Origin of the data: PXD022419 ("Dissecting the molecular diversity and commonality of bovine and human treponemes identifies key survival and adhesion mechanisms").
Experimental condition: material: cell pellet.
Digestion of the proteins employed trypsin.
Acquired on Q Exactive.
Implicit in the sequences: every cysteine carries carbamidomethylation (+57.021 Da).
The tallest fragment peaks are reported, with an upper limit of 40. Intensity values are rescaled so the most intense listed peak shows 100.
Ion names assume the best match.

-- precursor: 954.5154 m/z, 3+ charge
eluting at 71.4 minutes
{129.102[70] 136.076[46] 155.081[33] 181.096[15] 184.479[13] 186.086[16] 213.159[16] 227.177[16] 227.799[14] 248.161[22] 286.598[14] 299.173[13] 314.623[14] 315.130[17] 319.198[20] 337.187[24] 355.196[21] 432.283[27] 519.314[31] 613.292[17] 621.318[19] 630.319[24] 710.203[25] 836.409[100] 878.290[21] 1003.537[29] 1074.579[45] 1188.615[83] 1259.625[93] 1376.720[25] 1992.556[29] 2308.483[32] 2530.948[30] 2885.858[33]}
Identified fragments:
ion	m/z
y2	248.161
y3	319.198
y4	432.283
y5	519.314
y9	1003.537
y10	1074.579
y11	1188.615
b7	836.409
b13	1376.720
y1-H2O	129.102
y12-H2O++	621.318
b12-H2O	1259.625
b12-H2O++	630.319
PG internal	155.081
AN internal	186.086
VL internal	213.159
LI internal	227.177
IAN internal	299.173
NAE internal	315.130
PGLS internal	355.196
immonium Y	136.076
Leading candidate: SKLSEYQPGLSSVLIANAENLQSLATK
Assignment confidence: 90%
Monoisotopic mass: 2860.5182 Da | Precursor error: +2.2 ppm | Bond coverage: 9 of 26 | Measured neutral mass: 2860.524 Da | Order taken from the database: S1-Q7, P8-V13, L14-A16, E19-Q22, T26-K27